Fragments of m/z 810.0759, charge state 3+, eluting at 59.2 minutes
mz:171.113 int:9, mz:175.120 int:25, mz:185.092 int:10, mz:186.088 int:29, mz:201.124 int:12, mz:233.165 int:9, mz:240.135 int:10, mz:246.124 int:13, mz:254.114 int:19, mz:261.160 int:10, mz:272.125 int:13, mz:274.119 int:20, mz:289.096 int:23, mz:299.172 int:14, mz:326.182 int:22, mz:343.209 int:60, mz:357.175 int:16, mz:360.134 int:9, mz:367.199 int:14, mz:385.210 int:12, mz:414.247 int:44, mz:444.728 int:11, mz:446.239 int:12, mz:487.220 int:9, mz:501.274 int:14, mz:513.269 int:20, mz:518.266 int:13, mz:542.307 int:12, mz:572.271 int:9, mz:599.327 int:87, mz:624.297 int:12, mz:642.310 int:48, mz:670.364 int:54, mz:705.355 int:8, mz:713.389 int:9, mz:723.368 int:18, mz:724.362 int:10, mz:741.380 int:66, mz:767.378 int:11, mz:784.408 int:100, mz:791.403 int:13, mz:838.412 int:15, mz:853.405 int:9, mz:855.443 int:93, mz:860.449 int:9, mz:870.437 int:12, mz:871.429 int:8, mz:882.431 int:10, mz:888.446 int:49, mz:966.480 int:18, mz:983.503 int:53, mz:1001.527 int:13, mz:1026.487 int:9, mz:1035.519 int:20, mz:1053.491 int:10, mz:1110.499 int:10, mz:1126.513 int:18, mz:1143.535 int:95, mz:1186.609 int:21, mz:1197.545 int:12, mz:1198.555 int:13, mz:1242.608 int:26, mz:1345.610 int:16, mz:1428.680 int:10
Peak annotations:
m/z 175.12: y1
m/z 343.21: y3
m/z 414.25: y4
m/z 542.31: y5
m/z 599.33: y6
m/z 670.36: y7
m/z 784.41: y8
m/z 855.44: y9
m/z 983.50: y10
m/z 1143.54: y11
m/z 572.27: y11^2
m/z 1242.61: y12
m/z 185.09: b2
m/z 272.13: b3
m/z 385.21: b4
m/z 513.27: b5
m/z 642.31: b6
m/z 741.38: b7
m/z 888.45: b8
m/z 1001.53: b9
m/z 1186.61: b11
m/z 326.18: y3-NH3
m/z 767.38: y8-NH3
m/z 838.41: y9-NH3
m/z 966.48: y10-NH3
m/z 1126.51: y11-NH3
m/z 254.11: b3-H2O
m/z 367.20: b4-H2O
m/z 624.30: b6-H2O
m/z 723.37: b7-H2O
m/z 870.44: b8-H2O
m/z 871.43: b8-NH3
m/z 1428.68: b13-NH3
m/z 713.39: a7
m/z 860.45: a8
m/z 171.11: int LG
m/z 186.09: int GQ
m/z 201.12: int SI
m/z 233.17: int FL-CO
m/z 240.14: int APA
m/z 261.16: int FL
m/z 289.10: int C(cam)Q
m/z 299.17: int LGQ
m/z 357.18: int QEV
m/z 360.13: int C(cam)QA
m/z 446.24: int FLGQ
Call: PSSIQEVFLGQVC(cam)QANAGQAPAR (firm, 99%)
Molecular formula: C103H166N32O34S
Calculated monoisotopic mass: 2427.1965 Da
Precursor error: +3.9 ppm
Share of listed intensity explained: 85%
Backbone bonds with an ion: 19 of 22
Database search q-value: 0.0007
Observed mass: 2427.206 Da
Residues whose order the peaks leave open: P1-S2, G10-Q11, P21-A22

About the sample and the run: The runs appear to be proteomic (1 µg total) injections of what may be sand samples, possibly extracted with acetic acid. They fall into two groups (e1 and e2) with three runs each. Protease: trypsin. MS/MS fragmentation: HCD.